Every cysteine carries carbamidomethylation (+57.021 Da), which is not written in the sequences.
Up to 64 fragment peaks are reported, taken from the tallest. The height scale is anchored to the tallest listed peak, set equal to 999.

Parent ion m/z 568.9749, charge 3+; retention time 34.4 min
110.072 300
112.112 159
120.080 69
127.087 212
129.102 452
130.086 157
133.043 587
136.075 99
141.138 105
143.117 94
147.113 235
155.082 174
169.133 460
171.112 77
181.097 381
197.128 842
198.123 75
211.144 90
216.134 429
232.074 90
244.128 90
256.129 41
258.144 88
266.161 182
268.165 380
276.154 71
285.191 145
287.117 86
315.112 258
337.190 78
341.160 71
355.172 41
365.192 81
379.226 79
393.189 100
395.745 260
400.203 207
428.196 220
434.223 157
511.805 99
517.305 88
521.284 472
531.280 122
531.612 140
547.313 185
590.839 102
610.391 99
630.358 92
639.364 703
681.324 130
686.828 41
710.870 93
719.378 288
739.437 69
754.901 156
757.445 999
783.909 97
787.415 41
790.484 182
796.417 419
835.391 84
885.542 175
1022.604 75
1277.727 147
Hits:
- [Delta:H(2)C(2)]-IGACPSAHKPLLGTEK (0.45)
- none of these (0.55)
Marked peaks: 110.072 [imm. H]; 112.112 [a1]; 129.102 [y1-H2O]; 130.086 [y1-NH3]; 133.043 [imm. C(cam)]; 143.117 [internal LG-CO]; 147.113 [y1]; 169.133 [a2]; 171.112 [internal LG]; 197.128 [b2]; 211.144 [internal PL]; 232.074 [internal AC]; 256.129 [internal PSA]; 258.144 [y2-H2O]; 266.161 [internal HK]; 268.165 [b3]; 276.154 [y2]; 379.226 [y7++]; 393.189 [internal PSAH]; 400.203 [a4]; 428.196 [b4]; 434.223 [y4]; 511.805 [y9++]; 521.284 [internal PSAHK]; 547.313 [y5]; 590.839 [y11++]; 630.358 [y12-H2O++]; 639.364 [y12++]; 710.870 [y13-NH3++]; 719.378 [y13++]; 739.437 [y7-H2O]; 754.901 [y14++]; 757.445 [y7]; 885.542 [y8]; 1022.604 [y9]; 1277.727 [y12]

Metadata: organism=Homo sapiens. The protein sample was treated with trypsin for digestion. Acquisition details: instrument Q Exactive, fragmentation HCD.